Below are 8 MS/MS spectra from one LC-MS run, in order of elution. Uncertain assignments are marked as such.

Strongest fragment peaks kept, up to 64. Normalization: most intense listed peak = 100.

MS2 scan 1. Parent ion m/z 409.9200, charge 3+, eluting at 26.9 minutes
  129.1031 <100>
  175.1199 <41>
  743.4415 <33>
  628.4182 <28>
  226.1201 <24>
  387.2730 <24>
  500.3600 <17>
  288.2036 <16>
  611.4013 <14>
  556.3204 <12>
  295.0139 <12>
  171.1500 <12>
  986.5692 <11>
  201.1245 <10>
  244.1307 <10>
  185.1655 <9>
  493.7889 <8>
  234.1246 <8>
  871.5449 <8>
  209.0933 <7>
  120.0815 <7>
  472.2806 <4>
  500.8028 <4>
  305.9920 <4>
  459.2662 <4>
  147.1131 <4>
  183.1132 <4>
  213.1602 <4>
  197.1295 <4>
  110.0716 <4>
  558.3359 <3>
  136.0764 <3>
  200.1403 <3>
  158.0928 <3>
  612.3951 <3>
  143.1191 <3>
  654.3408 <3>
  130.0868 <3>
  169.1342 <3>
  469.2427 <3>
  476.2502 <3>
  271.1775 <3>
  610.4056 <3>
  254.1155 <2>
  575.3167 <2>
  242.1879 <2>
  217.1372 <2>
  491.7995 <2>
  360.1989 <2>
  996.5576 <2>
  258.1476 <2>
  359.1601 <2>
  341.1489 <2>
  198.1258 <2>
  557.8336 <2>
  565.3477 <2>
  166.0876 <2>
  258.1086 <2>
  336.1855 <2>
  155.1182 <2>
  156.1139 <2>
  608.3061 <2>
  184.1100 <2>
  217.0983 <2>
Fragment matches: {"y1-NH3": 158.0928, "y1": 175.1199, "b2": 242.1879, "y2-NH3": 271.1775, "y2": 288.2036, "int(DKD)": 359.1601, "y3": 387.2730, "y8++": 493.7889, "y4": 500.3600, "y9++": 557.8336, "y5-NH3": 611.4013, "y5": 628.4182, "y6": 743.4415, "y7": 871.5449, "y8": 986.5692}
Interpretation: IKDKDQLVLR [high, 99%]
PTMs: none
Precursor error: +2.8 ppm
Intensity explained: 40%
Measured neutral mass: 1226.738 Da

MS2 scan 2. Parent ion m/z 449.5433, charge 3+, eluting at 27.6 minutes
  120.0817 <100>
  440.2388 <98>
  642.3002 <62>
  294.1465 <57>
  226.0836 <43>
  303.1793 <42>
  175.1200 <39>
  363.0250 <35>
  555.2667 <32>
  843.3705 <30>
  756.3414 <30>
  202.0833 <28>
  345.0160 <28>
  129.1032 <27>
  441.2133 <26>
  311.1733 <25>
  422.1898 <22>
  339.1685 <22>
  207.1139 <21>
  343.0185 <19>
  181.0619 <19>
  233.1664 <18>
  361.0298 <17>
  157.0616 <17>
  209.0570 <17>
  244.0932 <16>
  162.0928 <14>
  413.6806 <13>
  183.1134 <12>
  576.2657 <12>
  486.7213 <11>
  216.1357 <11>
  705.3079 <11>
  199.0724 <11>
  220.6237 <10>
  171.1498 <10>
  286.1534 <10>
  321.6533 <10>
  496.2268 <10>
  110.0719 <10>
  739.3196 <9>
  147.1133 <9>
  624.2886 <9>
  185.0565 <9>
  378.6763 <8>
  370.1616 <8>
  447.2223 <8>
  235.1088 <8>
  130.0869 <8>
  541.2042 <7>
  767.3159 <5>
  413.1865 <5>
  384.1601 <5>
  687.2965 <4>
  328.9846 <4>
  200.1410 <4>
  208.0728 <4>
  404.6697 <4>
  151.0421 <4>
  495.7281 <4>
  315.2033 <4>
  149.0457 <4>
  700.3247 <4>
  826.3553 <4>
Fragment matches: {"immonium H": 110.0719, "immonium F": 120.0817, "y1": 175.1200, "int(SN)": 202.0833, "int(FS-CO)": 207.1139, "y3++": 220.6237, "b2-H2O": 226.0836, "int(FS)": 235.1088, "b2": 244.0932, "y2-NH3": 286.1534, "y2": 303.1793, "y5++": 321.6533, "b3-H2O": 339.1685, "y6-NH3++": 370.1616, "y6++": 378.6763, "y7-H2O++": 413.1865, "y7-NH3++": 413.6806, "y7++": 422.1898, "y3": 440.2388, "y8-H2O++": 486.7213, "y8++": 495.7281, "y4": 555.2667, "y5-H2O": 624.2886, "y5": 642.3002, "y6-NH3": 739.3196, "y6": 756.3414, "y7-NH3": 826.3553, "y7": 843.3705}
Interpretation: Q[Deamidated]NLFSNSDHQR [medium, 80%]; else QN[Deamidated]LFSNSDHQR [very low, 15%]
Same sequence; the site is what is uncertain.
Measured neutral mass: 1345.608 Da

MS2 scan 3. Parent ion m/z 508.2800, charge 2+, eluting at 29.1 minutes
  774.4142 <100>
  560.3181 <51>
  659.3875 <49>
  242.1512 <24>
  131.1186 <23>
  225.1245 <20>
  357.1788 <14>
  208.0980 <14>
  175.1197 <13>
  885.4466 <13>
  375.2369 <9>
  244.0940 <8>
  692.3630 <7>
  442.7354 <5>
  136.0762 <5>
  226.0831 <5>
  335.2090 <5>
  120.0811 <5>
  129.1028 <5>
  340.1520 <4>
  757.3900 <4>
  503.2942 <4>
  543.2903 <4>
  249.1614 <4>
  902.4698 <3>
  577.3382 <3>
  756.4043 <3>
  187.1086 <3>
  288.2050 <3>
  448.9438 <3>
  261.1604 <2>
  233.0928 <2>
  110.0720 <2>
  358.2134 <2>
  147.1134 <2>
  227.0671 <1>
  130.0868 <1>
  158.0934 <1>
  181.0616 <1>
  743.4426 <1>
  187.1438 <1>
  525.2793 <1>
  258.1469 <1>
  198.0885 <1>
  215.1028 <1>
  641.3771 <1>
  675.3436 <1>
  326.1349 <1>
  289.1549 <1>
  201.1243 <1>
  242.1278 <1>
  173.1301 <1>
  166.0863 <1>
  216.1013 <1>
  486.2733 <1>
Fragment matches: {"y1-NH3": 158.0934, "int(SL-CO)": 173.1301, "y1": 175.1197, "int(DV-CO)": 187.1086, "int(SL)": 201.1243, "int(DV)": 215.1028, "b2-NH3": 225.1245, "b2": 242.1512, "int(QD)": 244.0940, "y2": 288.2050, "b3-NH3": 340.1520, "b3": 357.1788, "y3-NH3": 358.2134, "y3": 375.2369, "y8-H2O++": 442.7354, "y4-NH3": 486.2733, "y4": 503.2942, "y5-NH3": 543.2903, "y5": 560.3181, "y6-H2O": 641.3771, "y6": 659.3875, "y7-H2O": 756.4043, "y7-NH3": 757.3900, "y7": 774.4142, "y8-NH3": 885.4466, "y8": 902.4698}
Interpretation: LQDVGQSLR [high, 99%]
PTMs: none
Precursor error: -0.4 ppm
Intensity explained: 77%
Measured neutral mass: 1014.545 Da

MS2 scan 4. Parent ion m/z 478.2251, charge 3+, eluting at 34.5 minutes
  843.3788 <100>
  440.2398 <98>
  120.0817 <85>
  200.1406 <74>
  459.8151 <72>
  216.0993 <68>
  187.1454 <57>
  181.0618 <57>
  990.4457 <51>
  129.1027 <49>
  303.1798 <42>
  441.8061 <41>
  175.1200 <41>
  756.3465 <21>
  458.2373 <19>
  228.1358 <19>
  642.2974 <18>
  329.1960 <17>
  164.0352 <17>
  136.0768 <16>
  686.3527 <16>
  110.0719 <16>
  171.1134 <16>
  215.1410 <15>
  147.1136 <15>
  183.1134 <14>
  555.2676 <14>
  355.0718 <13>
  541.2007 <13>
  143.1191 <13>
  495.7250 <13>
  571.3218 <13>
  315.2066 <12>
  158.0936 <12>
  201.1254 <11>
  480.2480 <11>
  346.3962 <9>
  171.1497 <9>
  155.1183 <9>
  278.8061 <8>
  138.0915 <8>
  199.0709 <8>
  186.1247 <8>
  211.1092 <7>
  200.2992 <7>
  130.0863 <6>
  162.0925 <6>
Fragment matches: {"immonium H": 110.0719, "immonium F": 120.0817, "y1-NH3": 158.0936, "y1": 175.1200, "b2-NH3": 199.0709, "int(NL-CO)": 200.1406, "b2": 216.0993, "int(NL)": 228.1358, "y2": 303.1798, "y3": 440.2398, "y8++": 495.7250, "y4": 555.2676, "y5": 642.2974, "y6": 756.3465, "y7": 843.3788, "y8": 990.4457}
Interpretation: SQNLFSNSDHQR [high, 99%]
PTMs: none
Precursor error: +3.0 ppm
Intensity explained: 54%
Measured neutral mass: 1431.653 Da

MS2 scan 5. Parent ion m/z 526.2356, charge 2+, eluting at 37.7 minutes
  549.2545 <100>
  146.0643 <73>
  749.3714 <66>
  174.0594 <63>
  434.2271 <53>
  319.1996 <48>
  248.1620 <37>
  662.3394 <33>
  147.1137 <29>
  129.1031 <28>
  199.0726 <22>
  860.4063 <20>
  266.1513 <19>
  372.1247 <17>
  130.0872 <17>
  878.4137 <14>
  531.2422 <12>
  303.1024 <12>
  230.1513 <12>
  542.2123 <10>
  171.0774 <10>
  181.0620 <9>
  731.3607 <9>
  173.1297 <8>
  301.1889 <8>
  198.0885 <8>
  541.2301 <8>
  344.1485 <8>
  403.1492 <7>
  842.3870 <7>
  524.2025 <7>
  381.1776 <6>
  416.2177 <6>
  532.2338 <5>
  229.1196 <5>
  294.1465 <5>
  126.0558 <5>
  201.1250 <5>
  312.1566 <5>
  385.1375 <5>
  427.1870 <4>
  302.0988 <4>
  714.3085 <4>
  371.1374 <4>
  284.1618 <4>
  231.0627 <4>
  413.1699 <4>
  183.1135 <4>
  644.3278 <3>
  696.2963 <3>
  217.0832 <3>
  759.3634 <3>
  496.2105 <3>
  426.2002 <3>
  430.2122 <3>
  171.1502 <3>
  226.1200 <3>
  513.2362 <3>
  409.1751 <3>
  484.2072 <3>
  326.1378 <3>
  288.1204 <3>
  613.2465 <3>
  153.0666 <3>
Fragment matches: {"y1-H2O": 129.1031, "y1-NH3": 130.0872, "y1": 147.1137, "int(SL-CO)": 173.1297, "int(SL-H2O)": 183.1135, "int(SL)": 201.1250, "int(LD)": 229.1196, "y2-H2O": 230.1513, "int(DD)": 231.0627, "y2": 248.1620, "int(DAT)": 288.1204, "y3-H2O": 301.1889, "int(DDA)": 302.0988, "y3": 319.1996, "int(LDD)": 344.1485, "int(DDAT)": 403.1492, "y4-H2O": 416.2177, "y8-H2O++": 430.2122, "y4": 434.2271, "y5-H2O": 531.2422, "y5": 549.2545, "y6-H2O": 644.3278, "y6": 662.3394, "y7-H2O": 731.3607, "y7": 749.3714, "y8-NH3": 860.4063}
Interpretation: [Carbamyl]-MQSLDDATK [fairly high, 90%]
PTMs: carbamylation on the N-terminus
Precursor error: -8.1 ppm
Intensity explained: 59%
Measured neutral mass: 1050.457 Da

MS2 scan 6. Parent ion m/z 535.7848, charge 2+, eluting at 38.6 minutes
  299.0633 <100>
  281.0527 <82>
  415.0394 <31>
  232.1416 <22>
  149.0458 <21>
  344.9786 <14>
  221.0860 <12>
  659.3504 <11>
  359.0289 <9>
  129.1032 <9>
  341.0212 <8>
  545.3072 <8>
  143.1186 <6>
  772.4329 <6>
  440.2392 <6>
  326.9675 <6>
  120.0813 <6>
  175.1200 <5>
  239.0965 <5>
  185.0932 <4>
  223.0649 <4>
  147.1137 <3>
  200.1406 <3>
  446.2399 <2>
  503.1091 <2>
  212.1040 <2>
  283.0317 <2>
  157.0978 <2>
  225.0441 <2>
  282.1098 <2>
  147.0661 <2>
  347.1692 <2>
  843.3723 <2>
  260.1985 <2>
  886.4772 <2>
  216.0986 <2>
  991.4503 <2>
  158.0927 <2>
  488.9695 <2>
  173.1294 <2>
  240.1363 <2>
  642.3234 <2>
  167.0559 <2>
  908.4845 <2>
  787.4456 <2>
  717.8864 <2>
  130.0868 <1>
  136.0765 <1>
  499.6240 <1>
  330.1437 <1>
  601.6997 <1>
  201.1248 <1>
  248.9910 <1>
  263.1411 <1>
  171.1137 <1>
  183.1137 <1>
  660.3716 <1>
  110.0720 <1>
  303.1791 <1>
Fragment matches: {"a2": 157.0978, "y1-NH3": 158.0927, "y1": 175.1200, "b2": 185.0932, "y2": 232.1416, "b3-NH3": 282.1098, "y3-NH3": 330.1437, "y3": 347.1692, "y4": 446.2399, "y5": 545.3072, "y6-NH3": 642.3234, "y6": 659.3504, "y7": 772.4329, "y8": 886.4772}
Interpretation: SPNLNVVDGR [high, 99%]
PTMs: none
Precursor error: +3.2 ppm
Intensity explained: 16%
Measured neutral mass: 1069.555 Da

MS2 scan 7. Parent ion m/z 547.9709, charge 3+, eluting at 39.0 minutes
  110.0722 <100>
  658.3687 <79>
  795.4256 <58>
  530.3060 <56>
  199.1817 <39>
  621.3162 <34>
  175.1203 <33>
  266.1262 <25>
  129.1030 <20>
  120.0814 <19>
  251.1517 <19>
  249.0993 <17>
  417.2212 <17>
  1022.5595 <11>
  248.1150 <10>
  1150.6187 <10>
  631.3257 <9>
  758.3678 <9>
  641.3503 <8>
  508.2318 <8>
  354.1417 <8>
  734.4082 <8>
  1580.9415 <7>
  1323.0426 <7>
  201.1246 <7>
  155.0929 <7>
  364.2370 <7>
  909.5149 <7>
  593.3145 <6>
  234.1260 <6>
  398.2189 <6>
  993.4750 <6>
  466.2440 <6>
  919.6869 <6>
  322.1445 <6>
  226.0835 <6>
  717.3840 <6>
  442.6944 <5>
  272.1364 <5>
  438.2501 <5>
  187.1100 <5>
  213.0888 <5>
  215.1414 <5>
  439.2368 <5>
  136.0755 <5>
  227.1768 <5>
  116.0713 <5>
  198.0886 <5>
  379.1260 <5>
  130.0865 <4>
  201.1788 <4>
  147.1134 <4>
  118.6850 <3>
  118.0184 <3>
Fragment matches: {"immonium H": 110.0722, "y1": 175.1203, "a2": 199.1817, "b2": 227.1768, "int(LH)": 251.1517, "int(HQ)": 266.1262, "y2-NH3": 272.1364, "b3": 364.2370, "y6++": 398.2189, "y3": 417.2212, "int(HQQN)": 508.2318, "y4": 530.3060, "y10-NH3++": 631.3257, "y5-NH3": 641.3503, "y5": 658.3687, "b6-NH3": 717.3840, "b6": 734.4082, "y6": 795.4256, "y8": 1022.5595, "y9": 1150.6187}
Interpretation: ILHQQNIHQLQNR [high, 99%]
PTMs: none
Precursor error: +3.0 ppm
Intensity explained: 66%
Measured neutral mass: 1640.891 Da

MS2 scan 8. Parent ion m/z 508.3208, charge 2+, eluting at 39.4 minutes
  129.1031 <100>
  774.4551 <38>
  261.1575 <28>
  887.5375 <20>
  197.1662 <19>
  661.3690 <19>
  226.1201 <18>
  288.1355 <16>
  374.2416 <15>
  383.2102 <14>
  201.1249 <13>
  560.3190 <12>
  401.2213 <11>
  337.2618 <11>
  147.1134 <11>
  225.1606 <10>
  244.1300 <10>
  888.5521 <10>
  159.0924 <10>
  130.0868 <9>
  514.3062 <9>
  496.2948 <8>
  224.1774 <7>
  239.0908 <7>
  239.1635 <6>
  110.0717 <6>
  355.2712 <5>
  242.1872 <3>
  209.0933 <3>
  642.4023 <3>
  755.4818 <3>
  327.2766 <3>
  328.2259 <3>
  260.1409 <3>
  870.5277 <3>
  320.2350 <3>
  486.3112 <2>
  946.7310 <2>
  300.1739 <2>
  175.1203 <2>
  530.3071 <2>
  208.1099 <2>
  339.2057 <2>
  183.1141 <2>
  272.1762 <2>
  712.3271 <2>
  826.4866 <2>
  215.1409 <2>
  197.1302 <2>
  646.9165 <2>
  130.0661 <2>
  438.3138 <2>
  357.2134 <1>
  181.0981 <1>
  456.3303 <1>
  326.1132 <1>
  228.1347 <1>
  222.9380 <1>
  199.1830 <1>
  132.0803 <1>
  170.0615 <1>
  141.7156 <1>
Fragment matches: {"y1-H2O": 129.1031, "y1-NH3": 130.0868, "y1": 147.1134, "immonium W": 159.0924, "int(IT-H2O)": 197.1302, "int(IT)": 215.1409, "b2-H2O": 224.1774, "b2-NH3": 225.1606, "int(LN)": 228.1347, "b2": 242.1872, "y2-NH3": 244.1300, "int(TW-CO)": 260.1409, "y2": 261.1575, "int(WL-CO)": 272.1762, "int(TW)": 288.1355, "int(WL)": 300.1739, "a3": 327.2766, "int(LIT)": 328.2259, "b3-H2O": 337.2618, "b3": 355.2712, "y3-NH3": 357.2134, "y3": 374.2416, "int(ITW-H2O)": 383.2102, "int(ITW)": 401.2213, "b4-H2O": 438.3138, "int(LITW)": 514.3062, "y4": 560.3190, "b5": 642.4023, "y5": 661.3690, "b6": 755.4818, "y6": 774.4551, "y7": 887.5375}
Interpretation: KLITWLNK [high, 99%]
PTMs: none
Precursor error: +4.4 ppm
Intensity explained: 75%
Measured neutral mass: 1014.627 Da

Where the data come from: The sample was taken from Homo sapiens. The method of fragmentation was HCD.